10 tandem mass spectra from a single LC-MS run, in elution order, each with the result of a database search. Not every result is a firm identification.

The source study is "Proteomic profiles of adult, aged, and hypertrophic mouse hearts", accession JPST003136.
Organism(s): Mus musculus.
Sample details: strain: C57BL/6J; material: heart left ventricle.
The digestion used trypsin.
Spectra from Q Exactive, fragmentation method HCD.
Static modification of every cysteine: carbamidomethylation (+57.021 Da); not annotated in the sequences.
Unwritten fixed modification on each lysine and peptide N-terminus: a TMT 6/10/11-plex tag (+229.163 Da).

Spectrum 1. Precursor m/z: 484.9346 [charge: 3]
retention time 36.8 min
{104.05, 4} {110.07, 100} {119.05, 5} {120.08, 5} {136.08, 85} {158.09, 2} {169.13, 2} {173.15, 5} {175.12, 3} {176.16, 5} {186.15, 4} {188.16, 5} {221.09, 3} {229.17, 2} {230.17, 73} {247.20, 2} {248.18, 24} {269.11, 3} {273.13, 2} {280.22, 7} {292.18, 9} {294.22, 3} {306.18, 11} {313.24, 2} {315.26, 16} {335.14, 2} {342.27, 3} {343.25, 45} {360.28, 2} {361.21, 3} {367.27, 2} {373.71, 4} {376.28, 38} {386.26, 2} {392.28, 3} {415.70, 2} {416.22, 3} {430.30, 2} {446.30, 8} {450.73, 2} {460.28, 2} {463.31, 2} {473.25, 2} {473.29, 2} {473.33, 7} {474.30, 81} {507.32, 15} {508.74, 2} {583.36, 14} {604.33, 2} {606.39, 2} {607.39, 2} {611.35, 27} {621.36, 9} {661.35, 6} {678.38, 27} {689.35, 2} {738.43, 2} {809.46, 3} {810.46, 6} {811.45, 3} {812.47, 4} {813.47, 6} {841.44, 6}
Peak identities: nothing assigned
Assignment: none found
Neutral mass: 1451.782 Da

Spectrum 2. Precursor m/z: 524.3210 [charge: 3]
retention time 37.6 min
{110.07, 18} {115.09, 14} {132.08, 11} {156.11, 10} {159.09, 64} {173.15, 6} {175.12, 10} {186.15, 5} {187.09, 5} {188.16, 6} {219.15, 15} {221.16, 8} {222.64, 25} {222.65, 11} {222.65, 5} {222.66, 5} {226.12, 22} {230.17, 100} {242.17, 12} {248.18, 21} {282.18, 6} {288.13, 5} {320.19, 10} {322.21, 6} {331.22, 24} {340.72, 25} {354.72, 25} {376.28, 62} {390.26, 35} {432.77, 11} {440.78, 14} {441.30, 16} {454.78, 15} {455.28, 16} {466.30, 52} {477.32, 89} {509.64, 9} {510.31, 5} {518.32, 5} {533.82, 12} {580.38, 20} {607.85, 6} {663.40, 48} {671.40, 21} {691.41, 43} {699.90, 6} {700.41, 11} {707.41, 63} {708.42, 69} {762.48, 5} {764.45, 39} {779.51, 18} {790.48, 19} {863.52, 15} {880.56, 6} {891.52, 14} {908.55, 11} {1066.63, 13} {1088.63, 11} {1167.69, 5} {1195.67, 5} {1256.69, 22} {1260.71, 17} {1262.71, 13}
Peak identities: 376.28 y(1) +K, 477.32 y(2) +T, 663.40 y(3) +W, 764.45 y(4) +T, 863.52 y(5) +V, 1088.63 y(7) +PQ, 242.17 b(2)^2+ +PR, 580.38 b(3) +P, 354.72 b(4)^2+ +Q, 908.55 b(6) +VT, 454.78 b(6)^2+, 1195.67 b(8) +WT, 466.30 b(2)-NH3, 282.18 b(3)-NH3^2+, 691.41 b(4)-NH3, 790.48 b(5)-NH3, 891.52 b(6)-NH3, 880.56 a(6), 1167.69 a(8), 518.32 precursor-H2O^3+, 226.12 int PQ, 288.13 int TW, 159.09 Imm-W, 230.17 cleaved tag, 455.28 b(6)^2+ 13C
Assignment: PRPQVTWTK
P(correct): 90%
Neutral mass: 1569.941 Da

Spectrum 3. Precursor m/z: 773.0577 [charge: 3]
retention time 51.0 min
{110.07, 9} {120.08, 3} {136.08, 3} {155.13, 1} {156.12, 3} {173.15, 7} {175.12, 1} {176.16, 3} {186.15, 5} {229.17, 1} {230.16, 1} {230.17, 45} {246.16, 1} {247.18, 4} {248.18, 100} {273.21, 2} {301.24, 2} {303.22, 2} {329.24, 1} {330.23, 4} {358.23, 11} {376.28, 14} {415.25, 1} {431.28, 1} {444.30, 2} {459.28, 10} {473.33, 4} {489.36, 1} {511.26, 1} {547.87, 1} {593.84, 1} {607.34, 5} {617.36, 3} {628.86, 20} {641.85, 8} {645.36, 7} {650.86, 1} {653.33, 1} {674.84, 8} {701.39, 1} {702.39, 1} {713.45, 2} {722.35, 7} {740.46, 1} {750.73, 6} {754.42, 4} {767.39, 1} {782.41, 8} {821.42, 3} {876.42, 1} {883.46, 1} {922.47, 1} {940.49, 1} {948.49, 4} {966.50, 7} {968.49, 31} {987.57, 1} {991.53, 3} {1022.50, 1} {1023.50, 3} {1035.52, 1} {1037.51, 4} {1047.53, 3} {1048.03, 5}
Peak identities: nothing assigned
Assignment: not identified
Neutral mass: 2316.151 Da

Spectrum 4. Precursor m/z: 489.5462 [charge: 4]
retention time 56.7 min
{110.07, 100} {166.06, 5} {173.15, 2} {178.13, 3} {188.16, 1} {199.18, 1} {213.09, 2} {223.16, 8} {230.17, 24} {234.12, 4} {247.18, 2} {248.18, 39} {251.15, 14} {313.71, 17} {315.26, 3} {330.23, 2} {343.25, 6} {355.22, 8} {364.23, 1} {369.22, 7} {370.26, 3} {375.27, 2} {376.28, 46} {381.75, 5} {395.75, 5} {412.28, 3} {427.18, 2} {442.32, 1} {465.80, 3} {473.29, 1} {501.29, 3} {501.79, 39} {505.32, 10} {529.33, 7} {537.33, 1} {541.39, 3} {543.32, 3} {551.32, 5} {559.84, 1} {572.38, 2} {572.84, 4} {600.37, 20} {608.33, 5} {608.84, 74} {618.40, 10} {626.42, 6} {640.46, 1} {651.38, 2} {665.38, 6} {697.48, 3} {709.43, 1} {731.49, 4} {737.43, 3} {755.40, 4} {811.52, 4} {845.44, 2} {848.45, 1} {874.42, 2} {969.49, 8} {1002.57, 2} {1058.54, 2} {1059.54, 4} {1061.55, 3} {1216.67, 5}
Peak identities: nothing assigned
Assignment: no peptide assigned
Neutral mass: 1954.156 Da

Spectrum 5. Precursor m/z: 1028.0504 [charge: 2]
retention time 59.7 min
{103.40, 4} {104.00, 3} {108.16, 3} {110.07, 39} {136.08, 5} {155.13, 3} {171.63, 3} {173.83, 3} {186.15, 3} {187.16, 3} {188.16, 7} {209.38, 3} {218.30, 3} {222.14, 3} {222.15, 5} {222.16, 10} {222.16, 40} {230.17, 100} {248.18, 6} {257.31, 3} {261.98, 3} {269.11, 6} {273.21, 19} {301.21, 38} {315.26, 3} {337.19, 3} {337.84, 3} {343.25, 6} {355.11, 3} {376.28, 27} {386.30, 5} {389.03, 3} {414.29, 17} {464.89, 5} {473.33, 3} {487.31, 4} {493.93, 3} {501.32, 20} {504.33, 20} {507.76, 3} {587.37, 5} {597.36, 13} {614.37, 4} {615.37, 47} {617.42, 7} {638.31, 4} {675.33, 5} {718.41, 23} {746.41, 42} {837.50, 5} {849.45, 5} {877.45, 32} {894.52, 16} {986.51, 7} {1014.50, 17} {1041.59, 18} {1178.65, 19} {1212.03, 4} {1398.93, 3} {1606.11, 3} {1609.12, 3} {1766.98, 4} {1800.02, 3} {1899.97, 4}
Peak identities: 376.28 y(1) +K, 504.33 y(2) +Q, 617.42 y(3) +I, 837.50 y(5) +GY, 894.52 y(6) +G, 1041.59 y(7) +F, 1178.65 y(8) +H, 301.21 b(1) +A, 414.29 b(2) +L, 501.32 b(3) +S, 615.37 b(4) +N, 746.41 b(5) +M, 877.45 b(6) +M, 1014.50 b(7) +H, 507.76 b(7)^2+, 638.31 b(10)^2+ +FGG, 487.31 y(2)-NH3, 597.36 b(4)-H2O, 273.21 a(1), 386.30 a(2), 473.33 a(3), 587.37 a(4), 718.41 a(5), 849.45 a(6), 986.51 a(7), 269.11 int MH, 110.07 Imm-H, 136.08 Imm-Y, 230.17 cleaved tag
Assignment: ALSNMMHFGGYIQK
P(correct): 99%
Taxon: Mus musculus | Neutral mass: 2054.086 Da

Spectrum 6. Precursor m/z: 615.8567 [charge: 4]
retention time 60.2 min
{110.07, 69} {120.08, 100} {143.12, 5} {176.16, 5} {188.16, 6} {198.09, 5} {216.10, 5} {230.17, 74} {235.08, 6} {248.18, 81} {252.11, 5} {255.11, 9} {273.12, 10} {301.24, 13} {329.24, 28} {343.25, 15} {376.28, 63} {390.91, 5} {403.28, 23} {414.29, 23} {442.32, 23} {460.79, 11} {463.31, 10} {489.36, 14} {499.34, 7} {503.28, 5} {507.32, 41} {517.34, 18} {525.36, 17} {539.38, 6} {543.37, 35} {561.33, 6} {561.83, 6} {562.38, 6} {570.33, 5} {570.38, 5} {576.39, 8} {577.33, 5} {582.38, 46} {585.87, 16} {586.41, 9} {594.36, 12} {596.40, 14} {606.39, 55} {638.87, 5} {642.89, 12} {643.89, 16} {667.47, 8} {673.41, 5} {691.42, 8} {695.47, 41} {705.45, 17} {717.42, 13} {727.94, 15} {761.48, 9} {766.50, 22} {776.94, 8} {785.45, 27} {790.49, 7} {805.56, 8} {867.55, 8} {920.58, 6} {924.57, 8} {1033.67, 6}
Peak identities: nothing assigned
Assignment: not identified
Neutral mass: 2459.398 Da

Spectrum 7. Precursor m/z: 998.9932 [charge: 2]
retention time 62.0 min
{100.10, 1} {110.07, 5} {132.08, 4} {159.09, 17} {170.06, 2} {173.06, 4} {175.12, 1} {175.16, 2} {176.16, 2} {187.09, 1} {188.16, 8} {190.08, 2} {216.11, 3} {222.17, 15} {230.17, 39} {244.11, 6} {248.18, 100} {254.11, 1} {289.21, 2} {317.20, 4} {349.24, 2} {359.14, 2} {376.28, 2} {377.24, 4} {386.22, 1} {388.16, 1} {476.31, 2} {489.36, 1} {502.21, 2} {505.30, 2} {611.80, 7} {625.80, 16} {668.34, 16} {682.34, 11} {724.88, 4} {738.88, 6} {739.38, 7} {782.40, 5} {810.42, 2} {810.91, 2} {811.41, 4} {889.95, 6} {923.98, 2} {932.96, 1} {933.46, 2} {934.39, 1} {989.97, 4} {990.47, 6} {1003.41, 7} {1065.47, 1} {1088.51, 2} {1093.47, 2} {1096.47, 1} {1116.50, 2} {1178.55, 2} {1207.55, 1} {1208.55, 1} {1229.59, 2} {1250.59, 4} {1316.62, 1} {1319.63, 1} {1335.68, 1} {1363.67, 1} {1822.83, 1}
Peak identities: nothing assigned
Assignment: no peptide assigned
Neutral mass: 1995.972 Da

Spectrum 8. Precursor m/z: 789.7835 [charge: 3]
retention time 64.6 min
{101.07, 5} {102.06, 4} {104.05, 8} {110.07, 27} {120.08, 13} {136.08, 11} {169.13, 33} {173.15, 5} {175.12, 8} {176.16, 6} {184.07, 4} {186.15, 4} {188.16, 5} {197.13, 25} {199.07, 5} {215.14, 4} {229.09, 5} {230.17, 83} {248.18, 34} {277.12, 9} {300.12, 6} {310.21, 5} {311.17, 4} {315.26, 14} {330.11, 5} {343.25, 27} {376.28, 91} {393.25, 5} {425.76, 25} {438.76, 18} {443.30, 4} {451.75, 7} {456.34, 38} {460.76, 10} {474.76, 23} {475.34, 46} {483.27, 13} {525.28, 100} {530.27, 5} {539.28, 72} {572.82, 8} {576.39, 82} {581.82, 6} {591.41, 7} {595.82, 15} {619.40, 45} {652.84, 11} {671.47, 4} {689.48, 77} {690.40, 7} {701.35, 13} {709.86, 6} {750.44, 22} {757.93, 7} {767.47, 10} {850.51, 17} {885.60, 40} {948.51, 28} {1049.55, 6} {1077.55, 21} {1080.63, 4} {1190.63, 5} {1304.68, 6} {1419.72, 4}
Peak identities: nothing assigned
Assignment: no reliable match
Neutral mass: 2366.329 Da

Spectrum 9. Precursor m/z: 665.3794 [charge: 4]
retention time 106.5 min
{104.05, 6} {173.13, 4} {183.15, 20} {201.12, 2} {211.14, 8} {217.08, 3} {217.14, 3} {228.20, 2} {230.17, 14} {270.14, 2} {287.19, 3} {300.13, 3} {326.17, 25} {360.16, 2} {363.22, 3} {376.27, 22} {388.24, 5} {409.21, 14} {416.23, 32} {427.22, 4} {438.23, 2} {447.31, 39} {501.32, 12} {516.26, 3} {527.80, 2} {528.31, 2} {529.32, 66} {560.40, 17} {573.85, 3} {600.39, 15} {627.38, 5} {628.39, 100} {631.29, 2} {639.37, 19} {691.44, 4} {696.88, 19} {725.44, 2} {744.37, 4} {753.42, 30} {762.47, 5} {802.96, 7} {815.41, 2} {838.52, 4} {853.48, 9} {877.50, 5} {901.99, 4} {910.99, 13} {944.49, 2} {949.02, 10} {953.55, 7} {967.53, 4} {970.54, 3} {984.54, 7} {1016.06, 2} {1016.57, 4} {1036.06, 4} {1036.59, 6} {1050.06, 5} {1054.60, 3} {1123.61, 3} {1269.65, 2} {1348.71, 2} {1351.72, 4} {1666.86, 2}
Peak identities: 376.27 y(1) +K, 447.31 y(2) +A, 560.40 y(3) +L, 691.44 y(4) +M, 762.47 y(5) +A, 877.50 y(6) +D, 573.85 y(8)^2+ +LR, 639.37 y(9)^2+ +M, 696.88 y(10)^2+ +D, 753.42 y(11)^2+ +L, 802.96 y(12)^2+ +V, 853.48 y(13)^2+ +T, 910.99 y(14)^2+ +D, 967.53 y(15)^2+ +L, 1016.06 y(16)^2+ +P, 287.19 b(1) +G, 416.23 b(2) +E, 529.32 b(3) +L, 628.39 b(4) +V, 725.44 b(5) +P, 838.52 b(6) +L, 953.55 b(7) +D, 1054.60 b(8) +T, 949.02 b(15)^2+, 984.54 b(16)^2+ +A, 1050.06 b(17)^2+ +M, 1016.57 y(7)-NH3, 901.99 y(14)-H2O^2+, 1036.59 b(8)-H2O, 388.24 a(2), 501.32 a(3), 600.39 a(4), 173.13 int TV-CO, 183.15 int PL-CO, 201.12 int TV, 211.14 int PL, 217.08 int DT, 326.17 int PLD, 360.16 int LDM, 427.22 int PLDT, 516.26 int DMLR, 104.05 Imm-M, 230.17 cleaved tag
Assignment: GELVPLDTVLDMLRDAMLAK
P(correct): 99%
Taxon: Mus musculus | Neutral mass: 2657.488 Da

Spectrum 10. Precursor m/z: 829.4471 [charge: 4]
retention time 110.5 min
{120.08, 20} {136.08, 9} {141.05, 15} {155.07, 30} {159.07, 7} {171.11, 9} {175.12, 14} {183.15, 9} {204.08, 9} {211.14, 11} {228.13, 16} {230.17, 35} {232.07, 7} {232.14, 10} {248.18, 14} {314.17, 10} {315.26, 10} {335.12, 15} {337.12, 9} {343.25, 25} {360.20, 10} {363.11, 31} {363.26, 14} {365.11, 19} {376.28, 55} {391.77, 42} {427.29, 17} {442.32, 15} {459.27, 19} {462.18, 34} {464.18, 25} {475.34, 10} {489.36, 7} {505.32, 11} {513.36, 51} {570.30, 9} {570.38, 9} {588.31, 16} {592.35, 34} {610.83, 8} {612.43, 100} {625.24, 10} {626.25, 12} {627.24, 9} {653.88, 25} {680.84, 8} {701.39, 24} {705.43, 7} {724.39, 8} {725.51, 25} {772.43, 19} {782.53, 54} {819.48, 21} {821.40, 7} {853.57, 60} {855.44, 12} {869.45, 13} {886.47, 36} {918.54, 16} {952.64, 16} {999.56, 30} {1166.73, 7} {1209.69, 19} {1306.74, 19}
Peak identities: nothing assigned
Assignment: not identified
Neutral mass: 3313.759 Da